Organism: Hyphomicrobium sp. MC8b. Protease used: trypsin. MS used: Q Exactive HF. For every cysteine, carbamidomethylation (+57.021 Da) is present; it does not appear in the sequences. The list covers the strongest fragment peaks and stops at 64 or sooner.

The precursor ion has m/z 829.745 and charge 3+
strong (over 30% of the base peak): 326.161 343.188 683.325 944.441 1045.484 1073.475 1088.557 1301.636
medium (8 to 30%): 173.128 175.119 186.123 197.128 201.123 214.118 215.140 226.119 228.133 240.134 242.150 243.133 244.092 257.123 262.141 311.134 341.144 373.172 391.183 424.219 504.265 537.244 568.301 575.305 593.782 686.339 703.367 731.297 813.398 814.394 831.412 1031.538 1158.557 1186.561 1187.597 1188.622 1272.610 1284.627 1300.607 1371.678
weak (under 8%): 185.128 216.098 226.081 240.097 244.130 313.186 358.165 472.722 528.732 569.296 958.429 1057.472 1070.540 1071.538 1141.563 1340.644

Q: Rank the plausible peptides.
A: WRPQDFNEINVGTLQQAIDDK, 0.99

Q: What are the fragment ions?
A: 185.128 (int AI), 186.123 (int NV-CO), 197.128 (int TL-H2O), 214.118 (int NV), 215.140 (int TL), 216.098 (int QD-CO), 226.119 (int PQ), 228.133 (int IN), 242.150 (int LQ), 243.133 (int EI), 244.092 (int QD), 244.130 (y2-H2O), 257.123 (int QQ), 262.141 (y2), 313.186 (int QAI), 326.161 (b2-NH3), 341.144 (int PQD), 343.188 (b2), 472.722 (b7++), 528.732 (b8-NH3++), 537.244 (b8++), 568.301 (b4), 593.782 (b9++), 683.325 (b5), 731.297 (int PQDFNE), 944.441 (b7), 1031.538 (y9), 1045.484 (a8), 1070.540 (y10-H2O), 1071.538 (y10-NH3), 1073.475 (b8), 1088.557 (y10), 1186.561 (b9), 1272.610 (a10), 1300.607 (b10)

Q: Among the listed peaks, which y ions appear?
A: y2, y9 and y10.